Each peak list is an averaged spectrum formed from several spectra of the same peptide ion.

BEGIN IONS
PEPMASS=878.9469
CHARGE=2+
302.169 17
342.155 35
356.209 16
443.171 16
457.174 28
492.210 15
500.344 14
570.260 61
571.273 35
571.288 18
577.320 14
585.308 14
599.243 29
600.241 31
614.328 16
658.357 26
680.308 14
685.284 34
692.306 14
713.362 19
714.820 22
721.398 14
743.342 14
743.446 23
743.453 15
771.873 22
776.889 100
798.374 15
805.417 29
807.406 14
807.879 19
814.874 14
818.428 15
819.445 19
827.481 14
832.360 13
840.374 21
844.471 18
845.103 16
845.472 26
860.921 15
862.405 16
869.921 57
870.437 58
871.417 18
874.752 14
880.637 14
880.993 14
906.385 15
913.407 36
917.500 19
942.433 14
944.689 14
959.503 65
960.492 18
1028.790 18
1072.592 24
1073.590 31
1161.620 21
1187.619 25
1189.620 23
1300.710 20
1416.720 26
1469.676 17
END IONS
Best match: FGHDIDLDTNELVLR - 99%
Formula: C77H121N21O26 | Backbone bonds with an ion: 11 of 14
Fragment matches: 500.344 (y4); 743.446 (y6); 844.471 (y7); 959.503 (y8); 1072.592 (y9); 1187.619 (y10); 1300.710 (y11); 776.889 (y13++); 805.417 (y14++); 342.155 (b3); 457.174 (b4); 570.260 (b5); 685.284 (b6); 798.374 (b7); 913.407 (b8); 1469.676 (b13); 827.481 (y7-NH3); 585.308 (y10-H2O++); 869.921 (parent-H2O++); 870.437 (parent-NH3++); 571.273 (b5 isotope); 960.492 (y8 isotope); 1073.590 (y9 isotope)

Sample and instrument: Sampled organism(s): Zea mays. Fragmentation: CID.